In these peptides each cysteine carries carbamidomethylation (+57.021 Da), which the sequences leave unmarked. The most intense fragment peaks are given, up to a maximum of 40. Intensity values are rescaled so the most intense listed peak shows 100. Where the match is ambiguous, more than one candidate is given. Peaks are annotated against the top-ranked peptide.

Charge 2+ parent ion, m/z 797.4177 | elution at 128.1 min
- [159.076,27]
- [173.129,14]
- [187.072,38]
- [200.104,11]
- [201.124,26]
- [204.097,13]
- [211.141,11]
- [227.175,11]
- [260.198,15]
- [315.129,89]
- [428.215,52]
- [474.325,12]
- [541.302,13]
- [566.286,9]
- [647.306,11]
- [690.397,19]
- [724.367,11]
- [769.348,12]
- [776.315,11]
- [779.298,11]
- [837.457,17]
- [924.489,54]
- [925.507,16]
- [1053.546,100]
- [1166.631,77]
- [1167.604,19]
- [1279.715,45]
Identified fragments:
1053.55,y9
315.13,b3
1166.63,y10
924.49,y8
428.22,b4
1279.72,y11
187.07,b2
159.08,a2
690.40,y6
837.46,y7
260.20,y2
541.30,b5
474.33,y4
200.10,AQ internal
227.18,LL internal
Candidate: DAQLLESFSETLLK [99%]
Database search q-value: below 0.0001
Precursor neutral mass: 1592.821 Da

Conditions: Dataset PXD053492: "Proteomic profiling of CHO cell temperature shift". Taxon: Cricetulus griseus. Peptides were generated by digestion with trypsin. Mass spectrometer: Orbitrap Eclipse. Fragmentation method: HCD.